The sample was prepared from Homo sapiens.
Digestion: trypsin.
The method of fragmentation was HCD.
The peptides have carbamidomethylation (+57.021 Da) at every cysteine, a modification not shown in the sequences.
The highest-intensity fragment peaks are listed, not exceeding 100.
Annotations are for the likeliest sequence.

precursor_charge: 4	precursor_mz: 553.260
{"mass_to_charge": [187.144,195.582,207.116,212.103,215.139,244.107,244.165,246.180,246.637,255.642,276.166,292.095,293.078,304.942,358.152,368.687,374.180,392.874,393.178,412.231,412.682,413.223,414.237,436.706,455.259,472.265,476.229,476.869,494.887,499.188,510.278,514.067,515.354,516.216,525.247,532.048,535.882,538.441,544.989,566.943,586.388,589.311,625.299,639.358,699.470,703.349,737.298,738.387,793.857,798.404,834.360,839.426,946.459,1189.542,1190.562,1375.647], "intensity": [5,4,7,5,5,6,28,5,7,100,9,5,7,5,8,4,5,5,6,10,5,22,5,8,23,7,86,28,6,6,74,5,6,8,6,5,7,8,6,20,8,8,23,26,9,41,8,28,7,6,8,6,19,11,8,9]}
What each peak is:
255.642,y4²⁺
510.278,y4
738.387,y6
625.299,y5
413.223,y3
566.943,y13³⁺
276.166,y2
207.116,y3²⁺
246.637,y4-H2O²⁺
839.426,y7
374.180,b7-H2O²⁺
212.103,b2
Potential peptides:
1) NPDGQPRPWCYTLDPHTR, 0.90
Mods: only the fixed ones | Matched intensity: 38% | Protein: Hepatocyte growth factor (HGF, P14210) | Location: 262-279 | Organism: Homo sapiens | Residues whose order the peaks leave open: N1-P2, D3-Q5, P6-Y11, T17-R18